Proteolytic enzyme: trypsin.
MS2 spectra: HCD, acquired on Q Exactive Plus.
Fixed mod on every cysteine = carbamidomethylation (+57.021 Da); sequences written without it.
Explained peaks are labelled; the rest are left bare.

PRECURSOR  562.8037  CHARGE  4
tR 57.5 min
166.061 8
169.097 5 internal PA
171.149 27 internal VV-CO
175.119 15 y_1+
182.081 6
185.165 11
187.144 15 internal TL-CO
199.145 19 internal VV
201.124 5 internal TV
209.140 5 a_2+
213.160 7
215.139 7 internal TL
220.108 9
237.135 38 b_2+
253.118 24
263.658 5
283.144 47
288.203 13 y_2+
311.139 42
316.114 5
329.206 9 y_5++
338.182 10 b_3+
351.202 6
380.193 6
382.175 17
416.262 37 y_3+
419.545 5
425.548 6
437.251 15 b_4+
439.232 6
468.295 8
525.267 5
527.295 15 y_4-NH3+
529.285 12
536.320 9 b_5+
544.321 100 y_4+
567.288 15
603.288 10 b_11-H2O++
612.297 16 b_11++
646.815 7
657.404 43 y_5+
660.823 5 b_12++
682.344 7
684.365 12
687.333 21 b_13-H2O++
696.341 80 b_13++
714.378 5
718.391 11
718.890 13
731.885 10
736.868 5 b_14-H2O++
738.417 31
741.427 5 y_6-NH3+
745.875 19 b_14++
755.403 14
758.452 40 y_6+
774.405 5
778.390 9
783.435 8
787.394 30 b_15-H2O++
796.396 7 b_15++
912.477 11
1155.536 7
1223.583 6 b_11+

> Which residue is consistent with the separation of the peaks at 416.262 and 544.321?
The gap comes to 128.059. The residue that fits is glutamine (Q), residue mass 128.059.

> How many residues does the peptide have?
It contains 20 residues.

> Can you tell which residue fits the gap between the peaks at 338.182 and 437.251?
The match is valine (V): gap 99.069, residue mass 99.068.

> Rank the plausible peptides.
1. VHTVVM[+15.9949]STQHSPAVTLQQLR [99%]

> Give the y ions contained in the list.
y1, y2, y3, y4, y5 and y6.